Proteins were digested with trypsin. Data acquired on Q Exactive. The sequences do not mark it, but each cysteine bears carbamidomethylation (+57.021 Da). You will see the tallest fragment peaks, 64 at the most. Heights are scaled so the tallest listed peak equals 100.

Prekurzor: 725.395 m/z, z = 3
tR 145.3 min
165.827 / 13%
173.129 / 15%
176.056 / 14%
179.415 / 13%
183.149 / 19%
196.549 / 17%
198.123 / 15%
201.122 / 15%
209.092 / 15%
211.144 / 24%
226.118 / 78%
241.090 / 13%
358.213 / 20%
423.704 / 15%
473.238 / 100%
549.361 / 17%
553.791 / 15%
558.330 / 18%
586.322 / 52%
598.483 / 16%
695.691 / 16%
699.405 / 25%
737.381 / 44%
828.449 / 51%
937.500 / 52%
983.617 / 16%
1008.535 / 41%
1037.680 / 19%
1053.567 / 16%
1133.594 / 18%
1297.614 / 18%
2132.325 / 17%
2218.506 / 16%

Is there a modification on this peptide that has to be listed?
No, none to report.

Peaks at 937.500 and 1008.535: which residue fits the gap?
A difference of 71.035 is observed; it matches alanine (A), residue mass 71.037.

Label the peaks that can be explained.
173.13 (int TV-CO); 183.15 (a2); 198.12 (int PQ-CO); 201.12 (int TV); 211.14 (b2); 226.12 (int PQ); 358.21 (b3); 473.24 (b4); 558.33 (a5); 586.32 (b5); 699.41 (b6); 737.38 (y6); 828.45 (b7); 937.50 (y8); 1008.54 (y9); 1053.57 (b9)

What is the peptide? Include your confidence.
1) PLFDIIEPQLATVNEYALK, near certain

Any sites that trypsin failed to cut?
There are none.